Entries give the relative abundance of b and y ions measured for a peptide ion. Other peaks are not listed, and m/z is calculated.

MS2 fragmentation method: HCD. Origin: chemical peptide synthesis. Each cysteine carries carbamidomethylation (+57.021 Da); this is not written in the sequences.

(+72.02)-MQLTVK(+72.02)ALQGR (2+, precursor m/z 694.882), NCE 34
(175.119 28.6) = y1
(204.069 33.2) = b1
(232.140 32.2) = y2
(332.127 87.1) = b2
(360.199 21.7) = y3
(445.212 14.9) = b3
(473.283 19.0) = y4
(544.320 44.9) = y5
(546.259 9.0) = b4
(579.315 3.6) = b9²⁺
(744.436 75.2) = y6
(843.505 58.7) = y7
(944.552 100.0) = y8
(1057.636 35.5) = y9
(1185.695 4.7) = y10

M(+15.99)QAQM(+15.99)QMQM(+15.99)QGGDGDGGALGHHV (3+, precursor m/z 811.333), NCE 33
(255.145 36.8) = y2
(276.101 48.1) = b2
(347.138 29.5) = b3
(392.204 13.3) = y3
(449.226 26.0) = y4
(475.197 20.4) = b4
(562.310 21.7) = y5
(622.232 6.5) = b5
(690.368 8.1) = y7
(747.390 100.0) = y8
(750.291 28.3) = b6
(841.854 5.9) = y17²⁺
(862.417 8.2) = y9
(881.331 14.2) = b7
(919.438 30.8) = y10
(1034.465 11.0) = y11
(1091.486 20.9) = y12
(1148.508 60.4) = y13
(1276.567 9.4) = y14

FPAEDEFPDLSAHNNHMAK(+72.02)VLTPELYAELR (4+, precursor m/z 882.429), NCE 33
(175.119 12.8) = y1
(245.128 10.4) = b2
(288.203 14.7) = y2
(316.166 5.5) = b3
(417.246 3.8) = y3
(445.208 4.9) = b4
(488.283 6.6) = y4
(495.766 15.8) = y8²⁺
(546.290 3.5) = y9²⁺
(560.235 4.7) = b5
(607.932 5.8) = b16³⁺
(651.346 16.8) = y5
(651.613 1.9) = b17³⁺
(675.292 3.9) = b18³⁺
(689.278 8.8) = b6
(741.997 32.1) = b19³⁺
(764.430 19.1) = y6
(775.020 7.0) = b20³⁺
(836.346 7.2) = b7
(842.866 2.0) = b15²⁺
(893.473 13.9) = y7
(911.395 7.0) = b16²⁺
(976.915 4.7) = b17²⁺
(990.525 100.0) = y8
(1012.434 14.6) = b18²⁺
(1048.426 6.9) = b9
(1080.505 2.0) = b28³⁺
(1091.573 29.9) = y9
(1112.492 10.3) = b19²⁺
(1162.026 4.8) = b20²⁺
(1204.657 20.8) = y10
(1218.568 1.9) = b21²⁺
(1303.726 6.7) = y11